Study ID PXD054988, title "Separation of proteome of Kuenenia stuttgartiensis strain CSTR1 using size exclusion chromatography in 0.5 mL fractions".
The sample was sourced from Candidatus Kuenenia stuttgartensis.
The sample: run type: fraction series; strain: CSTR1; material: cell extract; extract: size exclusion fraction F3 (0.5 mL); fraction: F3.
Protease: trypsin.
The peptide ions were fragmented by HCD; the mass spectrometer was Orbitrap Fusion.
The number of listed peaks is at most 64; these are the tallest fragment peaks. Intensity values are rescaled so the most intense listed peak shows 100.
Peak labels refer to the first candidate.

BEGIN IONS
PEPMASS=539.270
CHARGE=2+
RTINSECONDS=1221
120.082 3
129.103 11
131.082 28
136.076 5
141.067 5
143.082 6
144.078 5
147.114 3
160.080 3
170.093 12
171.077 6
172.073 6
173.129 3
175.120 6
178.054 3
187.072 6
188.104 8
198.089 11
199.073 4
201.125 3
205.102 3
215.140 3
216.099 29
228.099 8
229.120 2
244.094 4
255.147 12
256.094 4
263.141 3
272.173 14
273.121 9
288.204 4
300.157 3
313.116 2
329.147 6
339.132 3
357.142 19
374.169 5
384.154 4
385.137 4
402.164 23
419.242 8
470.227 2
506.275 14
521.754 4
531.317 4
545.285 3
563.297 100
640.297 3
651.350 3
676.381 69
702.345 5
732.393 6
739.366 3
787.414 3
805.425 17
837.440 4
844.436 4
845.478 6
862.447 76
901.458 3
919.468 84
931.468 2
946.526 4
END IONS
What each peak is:
- y1 +R, 175.120
- y2 +P, 272.173
- y3 +F, 419.242
- y4 +S, 506.275
- y5 +G, 563.297
- y6 +L, 676.381
- y7 +E, 805.425
- y8 +G, 862.447
- y9 +G, 919.468
- b2 +[+57.0215]-TG, 216.099
- b3 +G, 273.121
- b4 +E, 402.164
- y2-NH3, 255.147
- y5-H2O, 545.285
- y7-H2O, 787.414
- y8-H2O, 844.436
- y9-H2O, 901.458
- b2-H2O, 198.089
- b4-H2O, 384.154
- a1, 131.082
- a2, 188.104
- a4, 374.169
- int. GE, 187.072
- int. GGE, 244.094
- int. GEL, 300.157
- imm(F), 120.082
Candidate sequences:
1) [+57.0215]-TGGELGSFPR (prob. 70%)
2) something unlisted (prob. 30%)